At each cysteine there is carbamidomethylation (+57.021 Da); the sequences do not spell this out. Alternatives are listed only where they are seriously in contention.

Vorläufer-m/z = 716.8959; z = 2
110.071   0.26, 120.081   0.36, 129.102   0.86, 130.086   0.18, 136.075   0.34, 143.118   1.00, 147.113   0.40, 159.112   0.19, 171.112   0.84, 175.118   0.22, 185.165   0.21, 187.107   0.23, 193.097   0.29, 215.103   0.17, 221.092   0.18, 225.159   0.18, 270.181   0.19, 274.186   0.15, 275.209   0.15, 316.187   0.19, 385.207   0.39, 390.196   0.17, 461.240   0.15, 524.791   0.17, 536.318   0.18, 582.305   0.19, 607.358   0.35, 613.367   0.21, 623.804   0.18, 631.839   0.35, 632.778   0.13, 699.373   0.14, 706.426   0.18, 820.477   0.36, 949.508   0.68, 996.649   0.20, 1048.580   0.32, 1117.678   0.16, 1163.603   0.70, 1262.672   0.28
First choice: GIVDVENVANFKK
Match confidence: confident, 99%
Modified residues: none | Calculated mass: 1431.7722 Da | Cleavages seen: 9 of 12 | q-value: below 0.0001 | Observed mass: 1431.777 Da | Order not shown by the fragments: G1-I2, E6-N7, N10-F11
Fragment ions: a2 = 143.118, y1-H2O = 129.102, b2 = 171.112, y10 = 1163.603, y8 = 949.508, y1 = 147.113, b4 = 385.207, Imm-F = 120.081, y5 = 607.358, y11^2 = 631.839, y9 = 1048.580, y11 = 1262.672, internal VD-CO = 187.107, b3 = 270.181, y10^2 = 582.305, y6 = 706.426, y4 = 536.318, y1-NH3 = 130.086, internal VD = 215.103, y9^2 = 524.791, y2 = 275.209

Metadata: The biological material was derived from Nasonia vitripennis. Digestion: trypsin. The peptides were measured on Q Exactive HF.